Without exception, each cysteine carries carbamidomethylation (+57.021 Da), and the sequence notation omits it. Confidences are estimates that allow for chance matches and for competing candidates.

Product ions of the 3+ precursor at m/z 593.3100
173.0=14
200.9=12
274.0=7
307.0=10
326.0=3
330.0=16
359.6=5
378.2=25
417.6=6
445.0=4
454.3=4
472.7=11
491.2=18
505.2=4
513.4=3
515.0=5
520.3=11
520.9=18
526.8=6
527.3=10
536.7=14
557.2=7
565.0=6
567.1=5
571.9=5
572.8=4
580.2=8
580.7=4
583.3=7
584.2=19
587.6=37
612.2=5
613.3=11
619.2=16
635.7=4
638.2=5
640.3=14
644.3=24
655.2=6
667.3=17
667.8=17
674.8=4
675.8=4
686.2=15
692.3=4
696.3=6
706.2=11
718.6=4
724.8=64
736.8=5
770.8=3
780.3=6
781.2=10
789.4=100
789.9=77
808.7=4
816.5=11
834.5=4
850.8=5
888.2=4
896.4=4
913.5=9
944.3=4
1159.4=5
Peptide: SLEDFNKPEVQIACK (prob. 99%)
Modifications: only the fixed ones
Formula: C77H124N20O26S
Theoretical neutral mass: 1776.8716 Da
Precursor mass error: +20.5 ppm
Measured neutral mass: 1776.908 Da
Residues the ladder does not order: S1-L2, F5-N6, P8-E9
Marked peaks: y2+ +CK at 307.0; y3+ +A at 378.2; y4+ +I at 491.2; y5+ +Q at 619.2; y6++ +V at 359.6; y8+ +PE at 944.3; y8++ at 472.7; y9++ +K at 536.7; y11++ +FN at 667.8; y12++ +D at 724.8; y13++ +E at 789.4; b2+ +SL at 200.9; b3+ +E at 330.0; b4+ +D at 445.0; b6+ +FN at 706.2; b7+ +K at 834.5; b7++ at 417.6; b10+ +PEV at 1159.4; b10++ at 580.2; b11++ +Q at 644.3; b14++ +IAC at 816.5; a2+ at 173.0; precursor-H2O+++ at 587.6

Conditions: Sample: Desulfococcus multivorans DSM 2059. The sample: strain: 1be1 (DSM 2059); material: cells; extract: whole-cell lysate, tryptic digest (soluble proteins, shotgun). Protease: trypsin. Data acquired on Bruker Daltonics amaZon series. The fragment scans are low resolution (about ±0.5 m/z).